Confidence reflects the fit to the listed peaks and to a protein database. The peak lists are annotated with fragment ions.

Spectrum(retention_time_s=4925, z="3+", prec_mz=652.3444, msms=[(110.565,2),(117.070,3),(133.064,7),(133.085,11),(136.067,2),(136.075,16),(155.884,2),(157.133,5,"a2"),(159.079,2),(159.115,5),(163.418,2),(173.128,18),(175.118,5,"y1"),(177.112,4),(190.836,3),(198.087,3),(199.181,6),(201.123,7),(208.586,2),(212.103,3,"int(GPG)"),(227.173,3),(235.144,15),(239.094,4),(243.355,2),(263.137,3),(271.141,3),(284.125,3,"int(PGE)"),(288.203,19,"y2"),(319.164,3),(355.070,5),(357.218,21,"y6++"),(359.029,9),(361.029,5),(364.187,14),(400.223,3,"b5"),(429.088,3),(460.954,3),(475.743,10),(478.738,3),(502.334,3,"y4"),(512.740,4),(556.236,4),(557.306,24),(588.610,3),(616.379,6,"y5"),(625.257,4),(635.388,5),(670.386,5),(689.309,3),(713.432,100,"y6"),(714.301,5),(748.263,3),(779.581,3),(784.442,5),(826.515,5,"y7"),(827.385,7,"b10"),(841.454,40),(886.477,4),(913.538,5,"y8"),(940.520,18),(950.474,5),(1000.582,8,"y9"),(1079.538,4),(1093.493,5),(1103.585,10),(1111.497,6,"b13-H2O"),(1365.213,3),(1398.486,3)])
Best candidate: LAGSASGPGEQSSIPNLTLR
Confidence in the match: 99%
Also possible: none found
Modifications: none | Precursor mass error: -0.3 ppm | Bonds covered: 10 of 19 | Precursor neutral mass: 1954.011 Da | Peptide ends: one end was not made by the enzyme

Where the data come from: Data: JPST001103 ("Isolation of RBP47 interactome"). Sample organism: Arabidopsis thaliana. Recorded for this sample: material: leaf; extract: anti-GFP immunoprecipitate, on-bead tryptic digest. Peptides were generated by digestion with trypsin. The data come from LTQ Orbitrap.